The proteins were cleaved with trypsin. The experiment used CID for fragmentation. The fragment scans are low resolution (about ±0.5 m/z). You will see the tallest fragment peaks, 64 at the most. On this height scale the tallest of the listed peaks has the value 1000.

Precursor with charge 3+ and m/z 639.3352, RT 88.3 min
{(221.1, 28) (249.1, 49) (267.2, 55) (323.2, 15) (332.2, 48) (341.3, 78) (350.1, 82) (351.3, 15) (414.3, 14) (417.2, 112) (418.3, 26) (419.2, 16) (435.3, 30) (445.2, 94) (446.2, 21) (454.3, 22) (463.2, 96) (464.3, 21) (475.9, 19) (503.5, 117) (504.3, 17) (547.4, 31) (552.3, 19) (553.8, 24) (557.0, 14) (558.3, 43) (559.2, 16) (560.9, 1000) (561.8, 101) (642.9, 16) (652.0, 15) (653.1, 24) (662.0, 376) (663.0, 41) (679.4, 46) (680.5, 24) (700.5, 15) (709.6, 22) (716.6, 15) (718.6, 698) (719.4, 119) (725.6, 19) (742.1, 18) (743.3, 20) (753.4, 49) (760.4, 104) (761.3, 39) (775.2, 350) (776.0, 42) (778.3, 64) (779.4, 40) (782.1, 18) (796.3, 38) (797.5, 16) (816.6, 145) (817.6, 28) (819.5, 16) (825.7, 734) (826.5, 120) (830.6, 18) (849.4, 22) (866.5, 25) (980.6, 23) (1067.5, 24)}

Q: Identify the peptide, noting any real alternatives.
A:
- EHTILSDDRGITFVAGGK [secure, 99%]

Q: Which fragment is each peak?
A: b2-H2O (249.1) | b2 (267.2) | y4 (332.2) | b6++ (341.3) | b3-H2O (350.1) | b3-H2O iso1 (351.3) | b4-H2O (463.2) | b4-H2O iso1 (464.3) | y10++ (503.5) | y11++ (560.9) | y13++ (662.0) | y7 (679.4) | y7 iso1 (680.5) | y14++ (718.6) | y15++ (775.2) | b7-H2O (778.3) | b7-H2O iso1 (779.4) | b7 (796.3) | b7 iso1 (797.5) | y16-H2O++ (816.6) | y16++ (825.7) | y9 (849.4) | b9 (1067.5)

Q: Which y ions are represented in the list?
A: y4, y7, y9, y10, y11, y13, y14, y15 and y16.

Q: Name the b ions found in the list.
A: b2, b6, b7 and b9.

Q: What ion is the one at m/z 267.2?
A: What appears at m/z 267.2 is b2, namely the first 2 residues (EH), charge 1+.